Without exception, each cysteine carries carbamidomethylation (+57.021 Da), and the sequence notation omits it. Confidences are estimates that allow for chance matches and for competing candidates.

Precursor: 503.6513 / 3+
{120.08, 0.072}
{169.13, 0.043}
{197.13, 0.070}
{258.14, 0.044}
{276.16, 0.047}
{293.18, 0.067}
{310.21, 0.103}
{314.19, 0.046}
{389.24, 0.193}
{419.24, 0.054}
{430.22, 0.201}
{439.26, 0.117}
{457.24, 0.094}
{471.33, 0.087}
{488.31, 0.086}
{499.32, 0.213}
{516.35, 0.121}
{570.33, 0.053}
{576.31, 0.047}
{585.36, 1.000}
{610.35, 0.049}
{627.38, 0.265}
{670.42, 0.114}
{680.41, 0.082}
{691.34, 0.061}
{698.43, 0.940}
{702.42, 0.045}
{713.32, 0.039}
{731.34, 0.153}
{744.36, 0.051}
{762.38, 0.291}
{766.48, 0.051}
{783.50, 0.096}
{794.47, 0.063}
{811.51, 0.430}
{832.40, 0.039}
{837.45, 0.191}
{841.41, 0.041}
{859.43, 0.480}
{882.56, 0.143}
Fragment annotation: 276.16 = y2+ +EK, 389.24 = y3+ +L, 488.31 = y4+ +V, 585.36 = y5+ +P, 293.18 = y5++, 882.56 = y8+ +ALL, 499.32 = b5+, 627.38 = b6+ +Q, 314.19 = b6++, 811.51 = b8+ +AL, 258.14 = y2-H2O+, 610.35 = b6-NH3+, 680.41 = b7-H2O+, 794.47 = b8-NH3+, 471.33 = a5+, 169.13 = int PV-CO, 197.13 = int PV, 310.21 = int LPV, 439.26 = int PVLE
Potential peptides:
  KISGLQALLPVLEK	0.99
Modified residues: none
Chemical formula: C70H125N17O19
Calculated mass: 1507.9338 Da
Bonds covered: 7 of 13
Measured neutral mass: 1507.932 Da
Order not shown by the fragments: K1-L5, A7-L8, E13-K14

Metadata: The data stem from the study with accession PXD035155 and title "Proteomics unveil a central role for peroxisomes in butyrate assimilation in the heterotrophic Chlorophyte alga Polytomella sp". Species sampled: Polytomella sp. SAG 198.80. The digestion used trypsin. Tandem mass spectra were obtained on Q Exactive HF.